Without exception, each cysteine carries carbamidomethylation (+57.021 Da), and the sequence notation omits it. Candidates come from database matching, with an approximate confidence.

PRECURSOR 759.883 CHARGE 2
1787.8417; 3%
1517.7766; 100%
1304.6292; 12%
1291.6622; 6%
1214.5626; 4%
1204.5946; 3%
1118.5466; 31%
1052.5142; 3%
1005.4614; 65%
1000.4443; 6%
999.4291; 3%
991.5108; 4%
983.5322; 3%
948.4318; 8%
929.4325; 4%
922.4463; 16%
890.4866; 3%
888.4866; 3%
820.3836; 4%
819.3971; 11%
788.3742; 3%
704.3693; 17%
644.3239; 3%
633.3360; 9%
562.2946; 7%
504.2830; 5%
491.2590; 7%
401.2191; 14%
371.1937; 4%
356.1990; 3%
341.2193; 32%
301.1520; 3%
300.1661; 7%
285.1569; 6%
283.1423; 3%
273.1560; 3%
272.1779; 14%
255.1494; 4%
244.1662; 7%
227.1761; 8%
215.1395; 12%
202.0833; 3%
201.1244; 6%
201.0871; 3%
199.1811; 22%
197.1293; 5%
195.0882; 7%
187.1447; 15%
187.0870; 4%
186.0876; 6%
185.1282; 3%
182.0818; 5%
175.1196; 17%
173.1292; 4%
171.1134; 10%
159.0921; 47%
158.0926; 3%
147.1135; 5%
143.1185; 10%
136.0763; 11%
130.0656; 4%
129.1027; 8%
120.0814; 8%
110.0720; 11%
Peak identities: {"int LG-CO": 143.1185, "y1-NH3": 158.0926, "W immonium": 159.0921, "int LG": 171.1134, "y1": 175.1196, "a2": 187.1447, "b2-H2O": 197.1293, "b2": 215.1395, "int AAGT": 301.1520, "b3": 401.2191, "y5": 491.2590, "y6": 562.2946, "y7": 633.3360, "y8": 704.3693, "y9": 819.3971, "y10": 948.4318, "y11": 1005.4614, "y12": 1118.5466, "y13": 1304.6292}
Match: TLWLGEDAAAGTASR
How sure: high, 99%
Also possible: nothing close
Chemical formula: C65H103N19O23
Calculated mass: 1517.7474 Da
Backbone bonds with an ion: 10 of 14
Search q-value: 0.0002
Species: Streptomyces rimosus
Precursor neutral mass: 1517.751 Da
Order not fixed by the main ion series: T1-L2, G11-S14

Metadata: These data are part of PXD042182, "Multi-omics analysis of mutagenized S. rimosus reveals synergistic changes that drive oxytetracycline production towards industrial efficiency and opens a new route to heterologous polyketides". The sample comes from Streptomyces rimosus subsp. rimosus. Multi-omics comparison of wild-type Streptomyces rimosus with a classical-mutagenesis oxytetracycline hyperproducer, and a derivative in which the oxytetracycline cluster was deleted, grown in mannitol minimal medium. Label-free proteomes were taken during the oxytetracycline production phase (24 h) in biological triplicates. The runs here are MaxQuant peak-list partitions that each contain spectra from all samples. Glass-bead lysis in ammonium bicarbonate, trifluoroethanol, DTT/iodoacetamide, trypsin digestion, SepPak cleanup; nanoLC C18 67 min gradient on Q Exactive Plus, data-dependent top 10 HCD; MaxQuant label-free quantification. Sample conditions: material: cells. Digestion: trypsin. The software merged each recognised isotope cluster into one peak at charge 1.